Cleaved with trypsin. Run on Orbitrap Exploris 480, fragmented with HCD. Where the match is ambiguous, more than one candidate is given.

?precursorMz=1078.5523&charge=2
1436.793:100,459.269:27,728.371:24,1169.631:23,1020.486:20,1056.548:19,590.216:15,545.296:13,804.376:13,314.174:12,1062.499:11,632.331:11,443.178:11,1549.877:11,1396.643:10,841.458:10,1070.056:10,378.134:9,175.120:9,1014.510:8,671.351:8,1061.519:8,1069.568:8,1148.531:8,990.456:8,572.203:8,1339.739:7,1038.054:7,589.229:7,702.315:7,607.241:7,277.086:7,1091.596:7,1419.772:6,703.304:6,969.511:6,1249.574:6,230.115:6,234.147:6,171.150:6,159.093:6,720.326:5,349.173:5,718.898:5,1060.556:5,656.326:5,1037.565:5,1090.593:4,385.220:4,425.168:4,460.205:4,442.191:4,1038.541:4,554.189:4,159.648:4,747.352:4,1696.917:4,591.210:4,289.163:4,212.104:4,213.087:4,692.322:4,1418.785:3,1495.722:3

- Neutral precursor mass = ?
  Multiplying (m/z − 1.00728) by 2 gives a neutral mass of 2155.090 Da.

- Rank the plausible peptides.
  1. QTTEM(+15.99)LPGILSQLGPDGLNR - very high

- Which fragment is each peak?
  y14: 1436.793
y4: 459.269
y7: 728.371
y11: 1169.631
y10: 1056.548
b5-17: 590.216
b4-17: 443.178
y15: 1549.877
y8: 841.458
internal TEM(+15.99): 378.134
y1: 175.120
y6: 671.351
y13: 1339.739
b5-18: 589.229
b6-18: 702.315
b5: 607.241
internal EM(+15.99): 277.086
y14-17: 1419.772
b6-17: 703.304
y9: 969.511
b2: 230.115
b6: 720.326
y14^2: 718.898
b6-64: 656.326
y3-17: 385.220
b4: 460.205
b4-18: 442.191
y10-18: 1038.541
y16: 1696.917
y2: 289.163
b2-18: 212.104
b2-17: 213.087
y14-18: 1418.785

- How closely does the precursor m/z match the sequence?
  Since the calculated m/z is 1078.5544, the error works out to -2.0 ppm.

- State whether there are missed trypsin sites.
  Missed cleavages: none.